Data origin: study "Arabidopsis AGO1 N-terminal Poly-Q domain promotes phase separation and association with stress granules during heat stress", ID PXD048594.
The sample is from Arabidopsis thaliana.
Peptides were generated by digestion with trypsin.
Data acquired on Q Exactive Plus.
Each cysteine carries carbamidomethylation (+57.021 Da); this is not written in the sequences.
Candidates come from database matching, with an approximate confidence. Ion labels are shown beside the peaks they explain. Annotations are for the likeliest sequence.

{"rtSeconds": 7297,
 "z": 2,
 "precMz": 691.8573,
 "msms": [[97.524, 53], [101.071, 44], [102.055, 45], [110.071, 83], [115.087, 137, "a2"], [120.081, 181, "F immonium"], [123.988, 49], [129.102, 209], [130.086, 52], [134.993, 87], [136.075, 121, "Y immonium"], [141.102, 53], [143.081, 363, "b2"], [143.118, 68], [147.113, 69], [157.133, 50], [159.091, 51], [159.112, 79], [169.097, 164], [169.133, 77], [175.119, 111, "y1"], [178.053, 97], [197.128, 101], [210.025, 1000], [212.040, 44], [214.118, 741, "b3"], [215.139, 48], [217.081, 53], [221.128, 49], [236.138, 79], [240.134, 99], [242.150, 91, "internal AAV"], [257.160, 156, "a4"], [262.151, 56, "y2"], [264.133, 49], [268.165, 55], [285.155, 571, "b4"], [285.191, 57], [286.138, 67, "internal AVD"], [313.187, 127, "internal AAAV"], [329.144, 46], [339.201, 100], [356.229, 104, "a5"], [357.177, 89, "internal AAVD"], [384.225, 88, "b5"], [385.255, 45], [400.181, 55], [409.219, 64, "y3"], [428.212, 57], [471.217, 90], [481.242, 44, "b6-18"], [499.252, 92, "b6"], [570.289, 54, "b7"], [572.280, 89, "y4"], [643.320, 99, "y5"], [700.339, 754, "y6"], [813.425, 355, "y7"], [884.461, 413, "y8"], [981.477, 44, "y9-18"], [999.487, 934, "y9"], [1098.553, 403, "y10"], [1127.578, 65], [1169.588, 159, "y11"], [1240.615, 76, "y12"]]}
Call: AAAAVDAIGAYFSR (0.99)
Modifications: none | Error: +0.7 ppm | Bond coverage: 12 of 13 | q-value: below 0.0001 | Neutral mass: 1381.700 Da | Order taken from the database: none